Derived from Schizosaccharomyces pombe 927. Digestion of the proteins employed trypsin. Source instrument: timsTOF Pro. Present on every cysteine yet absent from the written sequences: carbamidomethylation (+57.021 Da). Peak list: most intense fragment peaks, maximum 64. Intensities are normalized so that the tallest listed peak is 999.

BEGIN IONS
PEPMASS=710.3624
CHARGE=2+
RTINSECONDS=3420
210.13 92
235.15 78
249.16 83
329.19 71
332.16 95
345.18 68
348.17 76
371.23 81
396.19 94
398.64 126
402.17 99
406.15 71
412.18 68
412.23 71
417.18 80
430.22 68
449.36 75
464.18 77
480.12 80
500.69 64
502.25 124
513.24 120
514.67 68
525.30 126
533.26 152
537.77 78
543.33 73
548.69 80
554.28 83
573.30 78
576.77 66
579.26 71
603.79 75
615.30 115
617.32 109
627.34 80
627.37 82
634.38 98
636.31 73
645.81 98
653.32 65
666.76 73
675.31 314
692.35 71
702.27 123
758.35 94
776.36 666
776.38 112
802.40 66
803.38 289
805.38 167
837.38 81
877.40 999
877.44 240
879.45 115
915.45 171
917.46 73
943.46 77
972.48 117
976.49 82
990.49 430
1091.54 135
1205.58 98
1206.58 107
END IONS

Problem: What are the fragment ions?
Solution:
675.31 y5
776.36 y6
877.40 y7
990.49 y8
1091.54 y9
1205.58 y10
329.19 b3
430.22 b4
332.16 y3-NH3
758.35 y6-H2O
972.48 y8-H2O
525.30 b5-H2O
627.34 b6-NH3
1206.58 y10 M+1

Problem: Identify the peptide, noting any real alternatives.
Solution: LTNTLTTYYSSR, very strong

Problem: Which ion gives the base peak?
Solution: m/z 877.40 is assigned as y7, that is, the last 7 residues (TTYYSSR), charge 1+.

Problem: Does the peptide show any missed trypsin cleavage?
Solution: No.

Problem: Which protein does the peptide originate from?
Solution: Chromatin structure-remodeling complex subunit snf21 (snf21, Q9UTN6), residues 556 to 567.